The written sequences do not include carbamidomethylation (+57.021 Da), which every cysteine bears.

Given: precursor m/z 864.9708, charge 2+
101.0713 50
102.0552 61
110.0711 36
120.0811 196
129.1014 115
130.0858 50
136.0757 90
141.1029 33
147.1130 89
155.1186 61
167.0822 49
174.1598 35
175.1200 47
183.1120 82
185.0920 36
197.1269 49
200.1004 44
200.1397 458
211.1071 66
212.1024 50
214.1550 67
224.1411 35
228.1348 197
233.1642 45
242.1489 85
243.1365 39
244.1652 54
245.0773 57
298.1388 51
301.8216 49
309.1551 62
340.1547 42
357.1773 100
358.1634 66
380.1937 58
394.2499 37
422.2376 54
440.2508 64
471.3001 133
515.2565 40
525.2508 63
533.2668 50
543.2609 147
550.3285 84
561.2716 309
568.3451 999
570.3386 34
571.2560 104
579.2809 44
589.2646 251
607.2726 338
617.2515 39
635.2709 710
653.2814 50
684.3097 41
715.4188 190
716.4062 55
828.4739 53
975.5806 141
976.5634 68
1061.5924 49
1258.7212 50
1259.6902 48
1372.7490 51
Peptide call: NLEGGPSVFIFPPNIK (confident)
Modifications: none
Formula: C82H125N19O22
Error: +1.4 ppm
Bond coverage: 6 of 15
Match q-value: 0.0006
Neutral mass: 1727.927 Da
Termini: one end was not made by the enzyme
Annotation: 568.3451 y5 | 200.1397 a2 | 228.1348 b2 | 120.0811 immonium F | 715.4188 y6 | 129.1014 y1-H2O | 357.1773 b3 | 147.1130 y1 | 211.1071 b2-NH3 | 309.1551 PPN internal | 102.0552 immonium E | 422.2376 PPNI internal | 1372.7490 y13 | 212.1024 GGP internal | 1258.7212 y11 | 130.0858 y1-NH3 | 340.1547 b3-NH3

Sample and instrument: Source organism: Rattus norvegicus. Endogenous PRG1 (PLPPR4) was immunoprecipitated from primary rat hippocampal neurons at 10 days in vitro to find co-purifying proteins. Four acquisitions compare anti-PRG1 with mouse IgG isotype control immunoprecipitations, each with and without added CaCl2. Sample details: material: primary hippocampal neurons, immunoprecipitate; time: 10 days in vitro. Digestion protease: trypsin. The peptides were measured on Q Exactive HF-X. Fragment m/z values are singly charged equivalents where a charge could be assigned, and as recorded otherwise.